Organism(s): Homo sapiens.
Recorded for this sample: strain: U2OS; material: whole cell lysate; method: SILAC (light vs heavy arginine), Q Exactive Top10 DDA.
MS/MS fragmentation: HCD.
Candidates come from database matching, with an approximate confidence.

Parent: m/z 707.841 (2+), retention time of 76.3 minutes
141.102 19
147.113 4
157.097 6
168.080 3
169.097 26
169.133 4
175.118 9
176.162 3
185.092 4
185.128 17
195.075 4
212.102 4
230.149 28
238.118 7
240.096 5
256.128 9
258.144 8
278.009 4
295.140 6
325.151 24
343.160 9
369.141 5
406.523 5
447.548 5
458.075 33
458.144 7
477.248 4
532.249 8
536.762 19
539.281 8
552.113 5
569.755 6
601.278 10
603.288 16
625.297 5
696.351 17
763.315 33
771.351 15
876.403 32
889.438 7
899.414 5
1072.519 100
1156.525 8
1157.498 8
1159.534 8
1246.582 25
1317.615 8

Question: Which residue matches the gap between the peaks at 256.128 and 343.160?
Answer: Taking the difference yields 87.032, in agreement with serine (S), residue mass 87.032.

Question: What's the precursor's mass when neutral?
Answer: The value is 1413.667 Da, the product of (m/z − 1.00728) and 2.

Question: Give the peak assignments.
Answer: 175.118 [y1+]; 532.249 [y5+]; 603.288 [y6+]; 763.315 [y7+]; 876.403 [y8+]; 1072.519 [y10+]; 536.762 [y10++]; 1246.582 [y12+]; 1317.615 [y13+]; 169.097 [b2+]; 256.128 [b3+]; 343.160 [b4+]; 539.281 [b6+]; 238.118 [b3-H2O+]; 325.151 [b4-H2O+]; 141.102 [a2+]; 157.097 [int. SP-CO]; 185.092 [int. SP]

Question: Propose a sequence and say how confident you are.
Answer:
1) PASSPVIC(+57.02)AGGQDR (confidence 99%)

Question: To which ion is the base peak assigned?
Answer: m/z: 1072.519 | Ion: y10+ | Description: the last 10 residues (PVICAGGQDR), charge 1+

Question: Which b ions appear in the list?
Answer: b2, b3, b4 and b6.